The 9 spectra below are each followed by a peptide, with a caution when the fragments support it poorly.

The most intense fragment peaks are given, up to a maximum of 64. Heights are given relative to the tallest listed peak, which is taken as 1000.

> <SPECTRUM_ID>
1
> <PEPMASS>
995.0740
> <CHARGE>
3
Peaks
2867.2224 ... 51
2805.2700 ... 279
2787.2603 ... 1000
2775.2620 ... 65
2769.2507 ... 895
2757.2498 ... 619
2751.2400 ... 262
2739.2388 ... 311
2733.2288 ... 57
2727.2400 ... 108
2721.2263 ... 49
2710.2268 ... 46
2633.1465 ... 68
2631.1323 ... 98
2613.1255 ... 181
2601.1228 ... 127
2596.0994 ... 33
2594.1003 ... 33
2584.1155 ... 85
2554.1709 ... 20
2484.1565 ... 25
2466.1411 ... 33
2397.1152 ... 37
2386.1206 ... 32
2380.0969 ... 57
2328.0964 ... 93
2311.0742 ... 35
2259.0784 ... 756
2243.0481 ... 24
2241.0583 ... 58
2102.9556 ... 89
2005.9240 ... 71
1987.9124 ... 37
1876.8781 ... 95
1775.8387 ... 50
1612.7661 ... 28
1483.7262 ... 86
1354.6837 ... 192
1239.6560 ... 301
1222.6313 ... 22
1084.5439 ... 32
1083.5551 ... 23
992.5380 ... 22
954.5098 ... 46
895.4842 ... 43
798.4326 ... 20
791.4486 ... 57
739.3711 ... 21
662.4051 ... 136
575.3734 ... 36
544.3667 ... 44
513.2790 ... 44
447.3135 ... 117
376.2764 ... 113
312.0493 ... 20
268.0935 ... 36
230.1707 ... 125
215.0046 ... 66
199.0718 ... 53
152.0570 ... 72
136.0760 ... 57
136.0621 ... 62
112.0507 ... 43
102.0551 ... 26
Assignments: Imm-E (102.0551); Imm-Y (136.0760); b2-H3PO4 (199.0718); tag ion (230.1707); y1 (376.2764); y2 (447.3135); y3 (575.3734); y4 (662.4051); y5 (791.4486); y6 (954.5098); y7 (1083.5551); y8-NH3 (1222.6313); y8 (1239.6560); y9 (1354.6837); y10 (1483.7262); y11 (1612.7661); y12 (1775.8387); y13 (1876.8781); y14-H2O (1987.9124); y14 (2005.9240); y16-H2O (2241.0583); y16 (2259.0784); y17-H3PO4 (2328.0964)
Call: [+42.0106]-S[+79.9663]SSSSS[+79.9663]PRETYEEDREYESQAK[+229.1629]
ID confidence: less likely, 30%
Alternatives: [+42.0106]-SS[+79.9663]SSSS[+79.9663]PRETYEEDREYESQAK[+229.1629] (less likely, 10%); [+42.0106]-S[+79.9663]SS[+79.9663]SSSPRETYEEDREYESQAK[+229.1629] (less likely, 10%); [+42.0106]-S[+79.9663]SSS[+79.9663]SSPRETYEEDREYESQAK[+229.1629] (less likely, 5%)

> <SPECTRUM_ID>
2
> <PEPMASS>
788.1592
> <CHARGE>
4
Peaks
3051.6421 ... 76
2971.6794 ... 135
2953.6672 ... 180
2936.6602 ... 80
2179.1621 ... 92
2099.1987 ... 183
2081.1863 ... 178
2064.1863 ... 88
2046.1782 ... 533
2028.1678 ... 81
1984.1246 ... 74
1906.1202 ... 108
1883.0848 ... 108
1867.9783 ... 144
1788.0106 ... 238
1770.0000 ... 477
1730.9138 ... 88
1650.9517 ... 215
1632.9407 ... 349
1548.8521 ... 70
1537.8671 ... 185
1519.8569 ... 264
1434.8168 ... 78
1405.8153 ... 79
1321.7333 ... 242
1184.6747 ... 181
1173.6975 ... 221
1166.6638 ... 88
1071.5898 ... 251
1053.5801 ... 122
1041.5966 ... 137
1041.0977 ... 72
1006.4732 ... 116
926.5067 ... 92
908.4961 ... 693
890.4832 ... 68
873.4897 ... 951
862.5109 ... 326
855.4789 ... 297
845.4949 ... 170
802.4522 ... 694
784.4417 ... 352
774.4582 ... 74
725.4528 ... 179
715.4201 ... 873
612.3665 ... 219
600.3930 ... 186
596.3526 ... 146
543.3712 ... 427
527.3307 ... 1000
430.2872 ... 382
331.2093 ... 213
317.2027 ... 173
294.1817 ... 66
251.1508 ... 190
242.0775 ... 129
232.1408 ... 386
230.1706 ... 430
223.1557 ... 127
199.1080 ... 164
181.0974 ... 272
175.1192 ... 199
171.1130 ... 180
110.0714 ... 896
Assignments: Imm-H (110.0714); internal LG (171.1130); y1 (175.1192); internal PT-H2O (181.0974); internal PT (199.1080); internal LH-CO (223.1557); tag ion (230.1706); y2 (232.1408); internal LH (251.1508); b1 (317.2027); y3 (331.2093); b2 (430.2872); y5 (527.3307); b3 (543.3712); y6-H3PO4 (596.3526); b4 (600.3930); b5 (715.4201); a6 (774.4582); b6-H2O (784.4417); b6 (802.4522); a7 (845.4949); b7-H2O (855.4789); b7 (873.4897); y9-H3PO4 (908.4961); y9 (1006.4732); b9-H2O (1053.5801); b9 (1071.5898); b10-H2O (1166.6638); b10 (1184.6747); b11 (1321.7333); b12 (1434.8168); b13 (1548.8521); y14-H3PO4 (1730.9138); y15-H3PO4 (1867.9783); b14 (1906.1202); b16-H3PO4 (2046.1782); y18-H3PO4 (2179.1621)
Call: [+229.1629]-SLLGDSAPTLHLNK[+229.1629]GT[+79.9663]PSQS[+79.9663]PVVGR
ID confidence: almost certain, 98%
Protein: Arf-GAP domain and FG repeat-containing protein 1 (AGFG1, P52594)

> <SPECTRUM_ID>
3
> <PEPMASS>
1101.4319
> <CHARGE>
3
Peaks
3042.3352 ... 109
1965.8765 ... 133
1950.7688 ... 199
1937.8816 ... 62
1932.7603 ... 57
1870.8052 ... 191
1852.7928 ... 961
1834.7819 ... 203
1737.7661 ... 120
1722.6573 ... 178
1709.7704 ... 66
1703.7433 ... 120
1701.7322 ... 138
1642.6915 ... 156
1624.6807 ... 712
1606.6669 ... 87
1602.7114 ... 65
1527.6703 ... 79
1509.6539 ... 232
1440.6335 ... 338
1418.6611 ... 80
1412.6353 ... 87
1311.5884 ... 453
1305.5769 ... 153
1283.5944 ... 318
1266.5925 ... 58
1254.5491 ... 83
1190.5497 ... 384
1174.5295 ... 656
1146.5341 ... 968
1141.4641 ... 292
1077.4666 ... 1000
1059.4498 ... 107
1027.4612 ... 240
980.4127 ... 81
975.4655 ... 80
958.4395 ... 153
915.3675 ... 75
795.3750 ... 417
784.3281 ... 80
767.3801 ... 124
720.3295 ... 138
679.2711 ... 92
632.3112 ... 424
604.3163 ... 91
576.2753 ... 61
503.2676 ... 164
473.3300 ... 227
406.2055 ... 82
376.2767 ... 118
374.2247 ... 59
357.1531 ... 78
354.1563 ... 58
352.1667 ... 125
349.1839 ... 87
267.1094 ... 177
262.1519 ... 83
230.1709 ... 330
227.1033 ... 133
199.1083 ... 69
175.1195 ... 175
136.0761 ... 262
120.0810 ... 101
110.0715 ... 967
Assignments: Imm-H (110.0715); Imm-F (120.0810); Imm-Y (136.0761); y1 (175.1195); tag ion (230.1709); y2 (262.1519); y3 (349.1839); b2 (374.2247); b3 (503.2676); y6-CH4SO (576.2753); a4 (604.3163); b4 (632.3112); y8-CH4SO (720.3295); a5 (767.3801); y8 (784.3281); b5 (795.3750); y9 (915.3675); b6 (958.4395); y10-CH4SO (980.4127); b7-H3PO4 (1027.4612); y11-CH4SO (1077.4666); y11 (1141.4641); b8-H3PO4 (1174.5295); y12-CH4SO (1190.5497); y12 (1254.5491); y13-CH4SO (1305.5769); b9-H3PO4 (1311.5884); y14-CH4SO (1418.6611); b10-H3PO4 (1440.6335); b12-H3PO4 (1722.6573); b14-H3PO4 (1950.7688)
Call: [+229.1629]-GSEEYYS[+79.9663]FHES[+79.9663]DLDLPEMGSGSM[+15.9949]SSR
ID confidence: highly likely, 95%
Alternatives: [+229.1629]-GSEEYYS[+79.9663]FHES[+79.9663]DLDLPEM[+15.9949]GSGSMSSR (less likely, 5%)
Protein: Keratinocyte differentiation factor 1 (KDF1, Q8NAX2)

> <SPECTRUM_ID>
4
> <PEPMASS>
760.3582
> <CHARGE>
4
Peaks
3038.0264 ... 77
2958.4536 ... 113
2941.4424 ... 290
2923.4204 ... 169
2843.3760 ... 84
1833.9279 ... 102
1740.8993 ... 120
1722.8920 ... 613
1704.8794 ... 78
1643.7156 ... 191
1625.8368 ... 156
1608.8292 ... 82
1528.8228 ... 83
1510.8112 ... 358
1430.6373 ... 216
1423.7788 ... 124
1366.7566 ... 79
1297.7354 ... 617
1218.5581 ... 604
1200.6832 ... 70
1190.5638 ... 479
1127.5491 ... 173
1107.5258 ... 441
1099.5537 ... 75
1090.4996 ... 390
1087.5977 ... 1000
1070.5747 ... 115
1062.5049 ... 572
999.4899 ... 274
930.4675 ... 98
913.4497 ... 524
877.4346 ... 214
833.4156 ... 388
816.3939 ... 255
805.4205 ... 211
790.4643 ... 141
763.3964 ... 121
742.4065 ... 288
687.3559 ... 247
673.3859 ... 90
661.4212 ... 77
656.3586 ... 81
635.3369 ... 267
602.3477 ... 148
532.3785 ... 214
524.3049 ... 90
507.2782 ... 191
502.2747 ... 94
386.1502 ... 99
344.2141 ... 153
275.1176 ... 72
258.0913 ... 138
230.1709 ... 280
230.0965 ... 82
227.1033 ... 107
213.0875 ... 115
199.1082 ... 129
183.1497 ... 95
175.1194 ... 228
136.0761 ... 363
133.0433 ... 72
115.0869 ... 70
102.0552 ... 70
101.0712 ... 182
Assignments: Imm-Q (101.0712); Imm-E (102.0552); Imm-C(cam) (133.0433); y1 (175.1194); internal PD (213.0875); internal C[+57.0215]P-CO (230.0965); tag ion (230.1709); internal C[+57.0215]P (258.0913); internal PC[+57.0215]Q (386.1502); y2 (532.3785); b3 (602.3477); b4-NH3 (656.3586); y3 (661.4212); b4 (673.3859); y4 (790.4643); a5 (805.4205); b5-NH3 (816.3939); b5 (833.4156); b6-NH3 (913.4497); b6 (930.4675); a7 (1062.5049); y7-NH3 (1070.5747); y7 (1087.5977); b7 (1090.4996); a8 (1190.5638); y8 (1200.6832); b8 (1218.5581); y9 (1297.7354); y10-H3PO4 (1366.7566); y11-H3PO4 (1423.7788); b10 (1430.6373); y12-H3PO4 (1510.8112); y13-H3PO4 (1625.8368); b13-H3PO4 (1643.7156); y14-H3PO4 (1722.8920)
Call: [+229.1629]-RSEAC[+57.0215]PC[+57.0215]QPDSGS[+79.9663]PLPAEEEK[+229.1629]R
ID confidence: almost certain, 98%
Protein: Protein scribble homolog (SCRIB, Q14160)

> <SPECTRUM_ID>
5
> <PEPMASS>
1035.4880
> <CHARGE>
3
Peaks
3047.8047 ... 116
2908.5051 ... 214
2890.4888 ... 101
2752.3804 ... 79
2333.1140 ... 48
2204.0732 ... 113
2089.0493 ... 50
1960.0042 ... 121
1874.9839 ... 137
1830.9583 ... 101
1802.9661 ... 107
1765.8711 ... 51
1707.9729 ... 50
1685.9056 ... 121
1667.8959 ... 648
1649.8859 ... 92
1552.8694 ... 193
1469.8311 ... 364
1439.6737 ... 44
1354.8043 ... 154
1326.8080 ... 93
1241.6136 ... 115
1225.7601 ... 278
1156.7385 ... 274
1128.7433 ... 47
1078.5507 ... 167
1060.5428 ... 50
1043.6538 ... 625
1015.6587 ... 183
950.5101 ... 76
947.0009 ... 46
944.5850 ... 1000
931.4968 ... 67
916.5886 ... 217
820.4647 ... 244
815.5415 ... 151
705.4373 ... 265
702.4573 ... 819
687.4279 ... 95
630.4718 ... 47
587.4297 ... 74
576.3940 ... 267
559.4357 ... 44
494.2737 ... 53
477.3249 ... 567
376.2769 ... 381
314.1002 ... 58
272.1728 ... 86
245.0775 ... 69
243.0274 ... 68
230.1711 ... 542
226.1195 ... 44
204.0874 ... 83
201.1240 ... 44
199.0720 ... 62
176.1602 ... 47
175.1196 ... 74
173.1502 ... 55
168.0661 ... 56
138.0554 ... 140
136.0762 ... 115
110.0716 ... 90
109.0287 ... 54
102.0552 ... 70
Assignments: Imm-E (102.0552); Imm-Y (136.0762); internal VT (201.1240); tag ion (230.1711); internal ED (245.0775); y1 (376.2769); y2 (477.3249); a1 (559.4357); y3 (576.3940); b1 (587.4297); y4-H2O (687.4279); b2 (702.4573); y4 (705.4373); b3 (815.5415); y5 (820.4647); a4 (916.5886); y6-H2O (931.4968); b4 (944.5850); a5 (1015.6587); b5 (1043.6538); y7-H2O (1060.5428); y7 (1078.5507); a6 (1128.7433); b6 (1156.7385); b7-H3PO4 (1225.7601); y8 (1241.6136); b8-H3PO4 (1354.8043); y10-H3PO4 (1439.6737); b9-H3PO4 (1469.8311); b11-H3PO4 (1765.8711)
Call: [+229.1629]-K[+229.1629]DIEVLS[+79.9663]EDT[+79.9663]DYEEDEVTK[+229.1629]
ID confidence: almost certain, 98%
Protein: AT-rich interactive domain-containing protein 4B (ARID4B, Q4LE39)

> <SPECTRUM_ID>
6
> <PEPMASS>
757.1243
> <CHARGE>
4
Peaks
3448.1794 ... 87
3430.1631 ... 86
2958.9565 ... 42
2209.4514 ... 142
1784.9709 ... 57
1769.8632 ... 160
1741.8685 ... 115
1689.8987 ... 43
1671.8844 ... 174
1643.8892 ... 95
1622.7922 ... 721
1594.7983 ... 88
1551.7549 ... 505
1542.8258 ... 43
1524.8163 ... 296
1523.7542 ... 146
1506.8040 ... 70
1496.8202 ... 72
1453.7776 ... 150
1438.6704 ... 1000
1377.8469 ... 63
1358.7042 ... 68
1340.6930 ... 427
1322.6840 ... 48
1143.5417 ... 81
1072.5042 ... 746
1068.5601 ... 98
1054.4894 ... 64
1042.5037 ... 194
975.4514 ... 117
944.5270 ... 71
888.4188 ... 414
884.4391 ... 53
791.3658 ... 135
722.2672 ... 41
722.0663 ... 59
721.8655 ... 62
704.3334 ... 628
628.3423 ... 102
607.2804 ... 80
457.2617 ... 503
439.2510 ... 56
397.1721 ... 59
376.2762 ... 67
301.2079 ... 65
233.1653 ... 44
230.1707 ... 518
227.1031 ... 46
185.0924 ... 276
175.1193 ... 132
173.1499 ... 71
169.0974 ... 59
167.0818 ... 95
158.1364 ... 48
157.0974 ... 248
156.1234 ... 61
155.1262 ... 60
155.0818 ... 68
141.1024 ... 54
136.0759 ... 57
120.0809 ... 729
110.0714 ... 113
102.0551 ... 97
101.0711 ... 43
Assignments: Imm-H (110.0714); Imm-F (120.0809); internal AP-CO (141.1024); internal PG (155.0818); internal PS-CO (157.0974); internal PS-H2O (167.0818); internal AP (169.0974); y1 (175.1193); internal PS (185.0924); tag ion (230.1707); b1 (301.2079); internal PPSD (397.1721); b3-H3PO4 (457.2617); y7 (607.2804); y8 (704.3334); y9 (791.3658); y10 (888.4188); b7-H3PO4 (944.5270); y11 (975.4514); b7 (1042.5037); y12-H2O (1054.4894); y12 (1072.5042); y13 (1143.5417); b11-H3PO4 (1340.6930); b11 (1438.6704); b12-H3PO4 (1453.7776); a12 (1523.7542); b13-H3PO4 (1524.8163); b12 (1551.7549); a13 (1594.7983); b13 (1622.7922); b14-H3PO4 (1671.8844); a14 (1741.8685); b14 (1769.8632); b15-H3PO4 (1784.9709)
Call: [+229.1629]-ASS[+79.9663]PPRHPPSDLAFLAPSPSPGSSGGSR
ID confidence: more likely than not, 75%
Alternatives: [+229.1629]-AS[+79.9663]SPPRHPPSDLAFLAPSPSPGSSGGSR (less likely, 20%)
Protein: TRIO and F-actin-binding protein (TRIOBP, Q9H2D6)

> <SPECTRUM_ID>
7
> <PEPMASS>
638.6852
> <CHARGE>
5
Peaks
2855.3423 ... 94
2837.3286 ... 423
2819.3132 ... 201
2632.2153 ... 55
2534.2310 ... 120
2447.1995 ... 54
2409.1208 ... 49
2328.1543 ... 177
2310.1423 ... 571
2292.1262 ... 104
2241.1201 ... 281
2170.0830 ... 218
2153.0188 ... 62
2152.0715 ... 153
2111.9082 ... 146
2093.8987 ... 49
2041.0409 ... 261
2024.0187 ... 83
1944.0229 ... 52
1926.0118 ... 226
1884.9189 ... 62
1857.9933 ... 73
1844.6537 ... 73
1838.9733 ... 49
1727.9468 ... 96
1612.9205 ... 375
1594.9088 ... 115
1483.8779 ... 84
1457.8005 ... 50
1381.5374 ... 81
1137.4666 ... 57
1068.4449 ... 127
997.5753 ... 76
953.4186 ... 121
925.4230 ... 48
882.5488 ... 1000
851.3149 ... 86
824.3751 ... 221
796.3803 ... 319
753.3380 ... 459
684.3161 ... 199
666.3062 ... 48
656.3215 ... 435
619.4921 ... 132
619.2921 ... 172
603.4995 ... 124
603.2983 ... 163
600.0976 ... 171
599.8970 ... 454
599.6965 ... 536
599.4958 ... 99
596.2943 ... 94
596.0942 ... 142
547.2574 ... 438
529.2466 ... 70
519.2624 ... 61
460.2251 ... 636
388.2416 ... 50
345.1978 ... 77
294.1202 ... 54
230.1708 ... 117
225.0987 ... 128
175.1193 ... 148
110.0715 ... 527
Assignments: Imm-H (110.0715); y1 (175.1193); internal SH (225.0987); tag ion (230.1708); b1 (345.1978); b2 (460.2251); a3 (519.2624); b3-H2O (529.2466); b3 (547.2574); a4 (656.3215); b4-H2O (666.3062); b4 (684.3161); b5-H3PO4 (753.3380); b6-H3PO4 (824.3751); b5 (851.3149); y5 (882.5488); b7-H3PO4 (953.4186); y6 (997.5753); b8-H3PO4 (1068.4449); y8 (1483.8779); y9-H2O (1594.9088); y9 (1612.9205); y10 (1727.9468); y11-H2O (1838.9733); y12-H3PO4 (1926.0118); y13-H3PO4 (2041.0409); y14-H3PO4 (2170.0830); y15-H3PO4 (2241.1201); y18-H3PO4 (2632.2153)
Call: [+229.1629]-DDSHS[+79.9663]AEDS[+79.9663]EDEK[+229.1629]EDHK[+229.1629]NVR
ID confidence: almost certain, 99%
Protein: Nuclear ubiquitous casein and cyclin-dependent kinase substrate 1 (NUCKS1, Q9H1E3)

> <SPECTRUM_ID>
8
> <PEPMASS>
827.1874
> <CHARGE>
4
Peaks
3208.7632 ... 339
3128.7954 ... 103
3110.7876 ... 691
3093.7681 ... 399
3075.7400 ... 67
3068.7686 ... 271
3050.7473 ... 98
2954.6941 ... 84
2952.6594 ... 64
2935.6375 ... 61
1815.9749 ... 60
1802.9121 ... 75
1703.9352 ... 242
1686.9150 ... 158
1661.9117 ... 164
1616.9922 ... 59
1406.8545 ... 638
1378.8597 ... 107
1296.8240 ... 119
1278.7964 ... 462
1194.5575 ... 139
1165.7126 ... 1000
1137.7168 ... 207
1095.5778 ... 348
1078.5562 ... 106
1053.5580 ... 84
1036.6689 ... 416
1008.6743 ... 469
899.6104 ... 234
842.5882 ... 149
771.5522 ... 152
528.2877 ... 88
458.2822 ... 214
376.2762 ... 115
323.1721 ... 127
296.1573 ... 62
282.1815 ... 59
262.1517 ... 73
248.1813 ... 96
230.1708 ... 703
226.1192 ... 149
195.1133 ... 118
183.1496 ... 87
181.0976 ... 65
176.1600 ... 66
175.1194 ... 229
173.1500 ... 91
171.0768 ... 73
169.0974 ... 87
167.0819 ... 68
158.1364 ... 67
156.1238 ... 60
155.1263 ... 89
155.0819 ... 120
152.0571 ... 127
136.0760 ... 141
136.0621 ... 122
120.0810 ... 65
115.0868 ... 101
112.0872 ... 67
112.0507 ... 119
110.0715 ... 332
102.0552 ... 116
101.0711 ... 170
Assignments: Imm-Q (101.0711); Imm-E (102.0552); Imm-H (110.0715); Imm-R-NH3 (112.0872); y1 (175.1194); tag ion (230.1708); y2 (262.1517); internal PLA (282.1815); y6-H3PO4(2+) (323.1721); b3 (771.5522); b4 (842.5882); b5 (899.6104); a6 (1008.6743); b6 (1036.6689); a7 (1137.7168); b7 (1165.7126); b8 (1278.7964); a9 (1378.8597); b9 (1406.8545); b11 (1616.9922)
Call: [+229.1629]-K[+229.1629]LAAGHELQPLAIVDQRPS[+79.9663]S[+79.9663]RASSR
ID confidence: about even, 40%
Alternatives: [+229.1629]-K[+229.1629]LAAGHELQPLAIVDQRPS[+79.9663]SRAS[+79.9663]SR (less likely, 25%); [+229.1629]-K[+229.1629]LAAGHELQPLAIVDQRPSS[+79.9663]RAS[+79.9663]SR (less likely, 15%)

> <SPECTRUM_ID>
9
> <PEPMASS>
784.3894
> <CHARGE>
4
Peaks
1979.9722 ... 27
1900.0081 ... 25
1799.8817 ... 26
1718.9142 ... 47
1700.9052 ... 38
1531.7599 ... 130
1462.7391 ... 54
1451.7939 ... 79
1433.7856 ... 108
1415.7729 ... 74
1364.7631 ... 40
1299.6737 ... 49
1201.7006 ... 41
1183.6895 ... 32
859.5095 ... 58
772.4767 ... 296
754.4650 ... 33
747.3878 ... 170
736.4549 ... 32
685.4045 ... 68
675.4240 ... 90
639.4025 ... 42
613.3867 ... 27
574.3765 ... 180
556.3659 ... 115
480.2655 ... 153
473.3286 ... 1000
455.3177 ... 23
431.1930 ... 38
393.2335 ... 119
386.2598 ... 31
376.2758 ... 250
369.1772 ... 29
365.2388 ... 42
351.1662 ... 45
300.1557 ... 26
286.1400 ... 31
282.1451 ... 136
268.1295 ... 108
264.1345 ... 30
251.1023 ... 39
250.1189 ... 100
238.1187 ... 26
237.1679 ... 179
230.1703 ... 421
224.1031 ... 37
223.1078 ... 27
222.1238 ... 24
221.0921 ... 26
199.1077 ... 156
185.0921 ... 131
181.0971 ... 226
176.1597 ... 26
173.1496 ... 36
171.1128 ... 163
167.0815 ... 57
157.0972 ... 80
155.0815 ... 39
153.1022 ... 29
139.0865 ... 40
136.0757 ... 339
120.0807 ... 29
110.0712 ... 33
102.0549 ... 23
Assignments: Imm-Y (136.0757); internal SP-CO (157.0972); internal SP-H2O (167.0815); internal PT-CO (171.1128); internal PT-H2O (181.0971); internal SP (185.0921); internal PT (199.1077); internal YS-CO (223.1078); tag ion (230.1703); y2(2+) (237.1679); internal YS (251.1023); internal SPT-H2O (268.1295); internal PTT-H2O (282.1451); internal SPT (286.1400); internal PTT (300.1557); a1 (365.2388); y1 (376.2758); b1 (393.2335); y2-H2O (455.3177); y2 (473.3286); b2 (480.2655); y3-H2O (556.3659); y3 (574.3765); y4 (675.4240); b5-H3PO4 (747.3878); y5-H2O (754.4650); y5 (772.4767); y6 (859.5095); b7-H3PO4 (1201.7006); b7 (1299.6737); b8-H3PO4 (1364.7631); b9-H3PO4 (1451.7939); b8 (1462.7391); b9-H2O (1531.7599)
Call: [+229.1629]-YSPTS[+79.9663]PK[+229.1629]YSPTS[+79.9663]PTYSPTTPK[+229.1629]
ID confidence: about even, 45%
Alternatives: [+229.1629]-YSPTS[+79.9663]PK[+229.1629]YS[+79.9663]PTSPTYSPTTPK[+229.1629] (less likely, 15%); [+229.1629]-YSPT[+79.9663]SPK[+229.1629]YSPTS[+79.9663]PTYSPTTPK[+229.1629] (less likely, 10%); [+229.1629]-YSPTS[+79.9663]PK[+229.1629]YSPT[+79.9663]SPTYSPTTPK[+229.1629] (less likely, 10%)

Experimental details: Organism of origin: Homo sapiens. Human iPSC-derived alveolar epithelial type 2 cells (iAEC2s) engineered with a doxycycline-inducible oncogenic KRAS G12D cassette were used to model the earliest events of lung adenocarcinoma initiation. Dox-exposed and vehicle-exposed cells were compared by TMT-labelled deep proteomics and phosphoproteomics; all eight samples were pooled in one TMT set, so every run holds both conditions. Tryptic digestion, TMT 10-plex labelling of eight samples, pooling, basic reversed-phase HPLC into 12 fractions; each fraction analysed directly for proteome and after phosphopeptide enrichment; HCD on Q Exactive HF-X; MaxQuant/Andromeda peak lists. Proteolysis was carried out with trypsin. The instrument in this experiment was Q Exactive HF-X. Charge deconvolution was applied to those fragments whose charge was readable.